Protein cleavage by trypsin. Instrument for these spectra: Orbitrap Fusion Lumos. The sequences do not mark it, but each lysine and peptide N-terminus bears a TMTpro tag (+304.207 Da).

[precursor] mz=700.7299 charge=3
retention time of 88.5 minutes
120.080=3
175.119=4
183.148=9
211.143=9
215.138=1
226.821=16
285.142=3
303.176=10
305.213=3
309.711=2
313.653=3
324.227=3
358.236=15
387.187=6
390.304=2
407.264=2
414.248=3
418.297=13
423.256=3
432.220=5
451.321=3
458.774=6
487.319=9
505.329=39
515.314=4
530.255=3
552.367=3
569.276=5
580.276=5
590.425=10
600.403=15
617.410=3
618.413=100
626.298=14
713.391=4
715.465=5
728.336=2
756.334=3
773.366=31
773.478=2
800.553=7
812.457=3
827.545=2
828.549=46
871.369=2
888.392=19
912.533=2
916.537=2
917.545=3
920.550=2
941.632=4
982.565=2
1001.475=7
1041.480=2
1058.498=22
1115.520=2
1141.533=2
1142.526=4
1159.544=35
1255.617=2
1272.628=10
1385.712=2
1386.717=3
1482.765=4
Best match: LSIPLITGLDFGHEQR 99%
PTMs: only the fixed ones
Formula: C89[13C]7H155N23[15N]2O27
Error: -1.0 ppm
Bonds covered: 15 of 15
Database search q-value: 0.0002
Residues whose order the peaks leave open: none
Fragment ions:
120.080 → imm(F)
175.119 → y1
183.148 → int. IP-CO
211.143 → int. IP
215.138 → int. IT
285.142 → y4++
303.176 → y2
305.213 → tag ion
313.653 → y5++
324.227 → int. IPL
387.187 → y6++
390.304 → a1
418.297 → b1
432.220 → y3
487.319 → b2-H2O
505.329 → b2
569.276 → y4
580.276 → y10++
600.403 → b3-H2O
618.413 → b3
626.298 → y5
715.465 → b4
756.334 → y6-NH3
773.366 → y6
800.553 → a5
828.549 → b5
871.369 → y7-NH3
888.392 → y7
941.632 → b6
1001.475 → y8
1041.480 → y9-NH3
1058.498 → y9
1141.533 → y10-H2O
1142.526 → y10-NH3
1159.544 → y10
1272.628 → y11
1385.712 → y12
1386.717 → y12 iso1
1482.765 → y13